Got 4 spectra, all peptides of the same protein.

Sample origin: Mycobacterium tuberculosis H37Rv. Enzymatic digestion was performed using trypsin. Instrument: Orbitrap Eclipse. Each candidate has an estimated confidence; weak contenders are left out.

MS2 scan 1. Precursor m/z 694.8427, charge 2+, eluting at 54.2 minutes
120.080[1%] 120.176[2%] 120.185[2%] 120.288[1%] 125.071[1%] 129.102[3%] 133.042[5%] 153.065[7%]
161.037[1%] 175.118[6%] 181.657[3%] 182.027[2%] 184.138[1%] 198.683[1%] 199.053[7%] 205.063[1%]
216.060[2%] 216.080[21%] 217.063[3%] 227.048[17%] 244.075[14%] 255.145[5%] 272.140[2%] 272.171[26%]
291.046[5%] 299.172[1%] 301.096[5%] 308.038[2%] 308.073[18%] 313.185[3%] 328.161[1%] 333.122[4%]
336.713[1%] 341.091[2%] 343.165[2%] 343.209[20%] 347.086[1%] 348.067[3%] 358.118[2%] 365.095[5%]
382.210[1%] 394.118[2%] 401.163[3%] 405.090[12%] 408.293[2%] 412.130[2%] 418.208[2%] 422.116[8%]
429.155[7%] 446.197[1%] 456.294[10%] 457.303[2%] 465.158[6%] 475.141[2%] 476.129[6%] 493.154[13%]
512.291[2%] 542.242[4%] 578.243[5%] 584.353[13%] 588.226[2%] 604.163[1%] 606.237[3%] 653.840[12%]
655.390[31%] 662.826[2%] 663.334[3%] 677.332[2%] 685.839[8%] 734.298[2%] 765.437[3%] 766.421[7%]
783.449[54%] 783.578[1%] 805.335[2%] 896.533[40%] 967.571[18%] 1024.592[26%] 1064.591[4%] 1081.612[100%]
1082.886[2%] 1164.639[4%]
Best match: C[+57.0215]M[+15.9949]GGAIQAQLAPR
Match confidence: confident
What each peak is:
133.042,a1
175.118,y1
205.063,int M[+15.9949]G
244.075,b2-CH4SO
255.145,y2-NH3
272.171,y2
299.172,int GGAI
301.096,b3-CH4SO
308.073,b2
313.185,int AIQ
328.161,int QAQ
333.122,int M[+15.9949]GGA
343.209,y3
347.086,b3-H2O
358.118,b4-CH4SO
365.095,b3
422.116,b4
429.155,b5-CH4SO
456.294,y4
465.158,a5
475.141,b5-H2O
493.154,b5
542.242,b6-CH4SO
578.243,a6
584.353,y5
588.226,b6-H2O
606.237,b6
655.390,y6
685.839,precursor-H2O++
734.298,b7
766.421,y7-NH3
783.449,y7
805.335,b8
896.533,y8
967.571,y9
1024.592,y10
1064.591,y11-NH3
1081.612,y11

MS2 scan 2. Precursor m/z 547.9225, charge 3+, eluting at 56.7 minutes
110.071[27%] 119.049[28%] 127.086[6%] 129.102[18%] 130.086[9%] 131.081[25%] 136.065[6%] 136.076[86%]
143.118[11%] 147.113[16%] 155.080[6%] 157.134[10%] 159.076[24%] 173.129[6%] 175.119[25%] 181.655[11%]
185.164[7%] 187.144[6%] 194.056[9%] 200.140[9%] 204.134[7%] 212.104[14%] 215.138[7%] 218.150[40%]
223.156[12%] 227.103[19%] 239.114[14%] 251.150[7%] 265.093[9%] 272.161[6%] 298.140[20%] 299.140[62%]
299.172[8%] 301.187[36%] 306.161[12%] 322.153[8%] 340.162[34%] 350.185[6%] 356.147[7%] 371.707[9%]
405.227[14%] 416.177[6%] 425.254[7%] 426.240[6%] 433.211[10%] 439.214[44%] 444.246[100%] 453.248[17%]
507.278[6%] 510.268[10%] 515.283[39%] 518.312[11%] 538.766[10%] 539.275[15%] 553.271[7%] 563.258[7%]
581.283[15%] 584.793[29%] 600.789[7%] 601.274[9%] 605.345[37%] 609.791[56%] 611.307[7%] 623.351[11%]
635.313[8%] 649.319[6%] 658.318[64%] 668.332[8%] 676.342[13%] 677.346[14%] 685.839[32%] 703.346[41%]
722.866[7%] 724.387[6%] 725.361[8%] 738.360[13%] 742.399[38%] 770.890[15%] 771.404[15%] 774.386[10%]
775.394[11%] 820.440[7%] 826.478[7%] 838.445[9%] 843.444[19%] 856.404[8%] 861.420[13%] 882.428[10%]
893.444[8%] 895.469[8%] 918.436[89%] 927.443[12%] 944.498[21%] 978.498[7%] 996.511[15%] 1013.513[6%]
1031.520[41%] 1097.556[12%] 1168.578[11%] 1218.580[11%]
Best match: YYPGGC[+57.0215]TTHSIVMR
Match confidence: confident
What each peak is:
110.071,imm(H)
136.076,imm(Y)
175.119,y1
212.104,int PGG
251.150,y4-NH3++
299.140,a2
306.161,y2
322.153,int TTH-H2O
340.162,int TTH
371.707,y6++
405.227,y3
439.214,y12+++
518.312,y4
581.283,y10++
600.789,y11-H2O++
601.274,y11-NH3++
605.345,y5
609.791,y11++
649.319,y12-H2O++
658.318,y12++
724.387,y6-H2O
742.399,y6
843.444,y7
944.498,y8
1218.580,y11
Likely also present: TGITTHIGSAGMAPEAK, charge 3, m/z 547.95; its peaks: y1 147.113, b2 159.076, y2 218.150, b3 272.161, y4 444.246, y5 515.283, y7 703.346, y8 774.386, y9 861.420, y10 918.436, b11 996.511, y11 1031.520, y12 1168.578

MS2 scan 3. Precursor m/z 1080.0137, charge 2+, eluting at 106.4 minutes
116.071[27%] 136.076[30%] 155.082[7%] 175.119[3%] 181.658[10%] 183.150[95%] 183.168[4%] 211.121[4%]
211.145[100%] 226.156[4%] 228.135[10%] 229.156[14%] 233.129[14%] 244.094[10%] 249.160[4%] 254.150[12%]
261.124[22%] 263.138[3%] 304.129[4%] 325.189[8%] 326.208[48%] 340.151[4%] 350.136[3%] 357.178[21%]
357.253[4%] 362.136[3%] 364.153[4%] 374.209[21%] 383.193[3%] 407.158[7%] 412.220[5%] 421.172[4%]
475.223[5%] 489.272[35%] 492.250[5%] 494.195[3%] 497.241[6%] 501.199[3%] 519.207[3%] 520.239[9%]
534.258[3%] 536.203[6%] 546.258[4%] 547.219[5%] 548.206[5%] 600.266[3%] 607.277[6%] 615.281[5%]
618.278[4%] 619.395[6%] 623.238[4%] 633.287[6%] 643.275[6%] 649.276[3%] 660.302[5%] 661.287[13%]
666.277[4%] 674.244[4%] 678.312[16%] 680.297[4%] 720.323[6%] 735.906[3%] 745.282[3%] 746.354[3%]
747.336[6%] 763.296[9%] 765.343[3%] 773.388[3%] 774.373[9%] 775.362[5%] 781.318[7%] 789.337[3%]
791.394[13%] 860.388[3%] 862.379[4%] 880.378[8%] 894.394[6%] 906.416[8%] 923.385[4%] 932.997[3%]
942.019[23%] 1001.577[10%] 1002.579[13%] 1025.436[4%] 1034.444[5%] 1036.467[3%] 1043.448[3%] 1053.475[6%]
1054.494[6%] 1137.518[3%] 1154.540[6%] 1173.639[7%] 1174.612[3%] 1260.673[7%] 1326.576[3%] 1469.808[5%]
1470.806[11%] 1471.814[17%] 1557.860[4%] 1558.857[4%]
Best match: LNEYSAIDFTGDSSAVYPLP
Match confidence: confident
What each peak is:
116.071,y1
136.076,imm(Y)
211.145,y2-H2O
228.135,b2
229.156,y2
326.208,y3
340.151,b3-NH3
357.178,b3
364.153,int DFT
407.158,int NEY
421.172,int DFTG
489.272,y4
492.250,a4
520.239,b4
607.277,b5
660.302,b6-H2O
661.287,b6-NH3
678.312,b6
773.388,b7-H2O
774.373,b7-NH3
791.394,b7
906.416,b8
1036.467,b9-NH3
1137.518,b10-NH3
1154.540,b10
1326.576,b12
Likely also present: LYPGVASPLSGNPGIDFVVVR, charge 2, m/z 1079.09; its peaks: y1 175.119, b3 374.209, y5 619.395, y9 1001.577, y14 1469.808

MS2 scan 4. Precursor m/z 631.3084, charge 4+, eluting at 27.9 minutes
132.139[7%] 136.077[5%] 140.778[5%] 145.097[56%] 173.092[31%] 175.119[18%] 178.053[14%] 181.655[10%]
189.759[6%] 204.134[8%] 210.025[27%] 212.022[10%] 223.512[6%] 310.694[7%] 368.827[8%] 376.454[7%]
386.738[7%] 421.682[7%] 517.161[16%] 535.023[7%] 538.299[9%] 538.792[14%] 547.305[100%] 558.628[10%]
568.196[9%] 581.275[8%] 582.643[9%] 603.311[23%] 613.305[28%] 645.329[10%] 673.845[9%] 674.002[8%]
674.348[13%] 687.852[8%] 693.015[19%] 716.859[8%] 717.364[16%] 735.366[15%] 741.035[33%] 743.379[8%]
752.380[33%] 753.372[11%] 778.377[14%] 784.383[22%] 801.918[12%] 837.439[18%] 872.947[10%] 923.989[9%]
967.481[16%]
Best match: TAEGSGSSTAAVASHDPSHTRPSRR
Match confidence: confident
What each peak is:
145.097,a2
173.092,b2
175.119,y1
386.738,y6++
538.299,y9-H2O++
538.792,y9-NH3++
547.305,y9++
558.628,y15+++
674.002,y19+++
693.015,y20+++
716.859,y12++
741.035,y22+++
743.379,y13-H2O++
752.380,y13++
801.918,y14++
837.439,y15++
872.947,y16++

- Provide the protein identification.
  Fructose-1,6-bisphosphatase class 2 (glpX, P9WN21).

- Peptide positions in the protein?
  TAEGSGSSTAAVASHDPSHTRPSRR (2-26), CMGGAIQAQLAPR (252-264), YYPGGCTTHSIVMR (312-325), LNEYSAIDFTGDSSAVYPLP (343-362).

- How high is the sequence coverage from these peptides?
  72/362 residues (20%).